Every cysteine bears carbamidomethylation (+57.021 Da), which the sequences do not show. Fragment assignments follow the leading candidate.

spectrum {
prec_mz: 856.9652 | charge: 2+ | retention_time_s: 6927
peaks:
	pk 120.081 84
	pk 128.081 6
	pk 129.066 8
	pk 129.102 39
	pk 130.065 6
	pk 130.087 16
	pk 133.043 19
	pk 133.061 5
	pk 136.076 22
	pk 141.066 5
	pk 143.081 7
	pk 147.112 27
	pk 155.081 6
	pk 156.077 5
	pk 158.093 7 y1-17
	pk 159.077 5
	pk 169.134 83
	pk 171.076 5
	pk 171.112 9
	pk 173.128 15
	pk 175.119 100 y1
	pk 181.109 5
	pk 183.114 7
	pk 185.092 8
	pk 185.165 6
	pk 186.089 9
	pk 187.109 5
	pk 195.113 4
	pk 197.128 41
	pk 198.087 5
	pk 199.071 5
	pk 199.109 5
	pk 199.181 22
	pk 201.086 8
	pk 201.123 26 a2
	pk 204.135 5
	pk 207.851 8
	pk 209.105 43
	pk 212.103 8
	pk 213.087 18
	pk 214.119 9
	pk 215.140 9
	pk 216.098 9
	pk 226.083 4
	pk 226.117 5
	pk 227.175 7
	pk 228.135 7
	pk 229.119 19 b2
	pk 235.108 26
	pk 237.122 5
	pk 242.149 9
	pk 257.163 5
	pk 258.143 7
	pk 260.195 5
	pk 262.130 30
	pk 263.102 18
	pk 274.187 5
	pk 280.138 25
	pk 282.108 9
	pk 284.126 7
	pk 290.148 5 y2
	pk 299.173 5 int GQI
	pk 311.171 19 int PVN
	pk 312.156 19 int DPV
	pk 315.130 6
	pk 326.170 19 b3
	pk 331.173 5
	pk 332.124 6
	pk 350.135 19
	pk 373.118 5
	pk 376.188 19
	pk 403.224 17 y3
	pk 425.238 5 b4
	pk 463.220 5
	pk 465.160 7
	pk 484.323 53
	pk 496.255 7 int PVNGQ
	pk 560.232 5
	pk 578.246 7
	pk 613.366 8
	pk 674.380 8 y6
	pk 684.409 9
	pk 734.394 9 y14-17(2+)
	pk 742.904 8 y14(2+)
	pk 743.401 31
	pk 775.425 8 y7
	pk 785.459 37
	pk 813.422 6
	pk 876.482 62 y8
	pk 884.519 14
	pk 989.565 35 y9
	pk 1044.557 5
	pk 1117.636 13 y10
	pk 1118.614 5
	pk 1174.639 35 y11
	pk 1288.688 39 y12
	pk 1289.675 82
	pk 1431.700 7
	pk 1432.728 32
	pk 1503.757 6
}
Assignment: IDPVNGQITTTAVLDR
Estimated probability: 0.99
Mods: none | Formula: C73H125N21O26 | Error: +3.1 ppm | Matched intensity: 29% | Bond coverage: 12 of 15 | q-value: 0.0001 | Protein match: Cadherin 2 (CDH2, A0A674GN87) | Protein positions: 552-567 | Taxon: Taeniopygia guttata

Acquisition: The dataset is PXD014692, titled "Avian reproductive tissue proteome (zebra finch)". Taxon: Taeniopygia guttata. The sample: run type: fraction series; extract: RIPA buffer protein extract, SDS-PAGE in-gel tryptic digest. Peptides were generated by digestion with trypsin. Fragmentation by HCD; spectra measured on Q Exactive.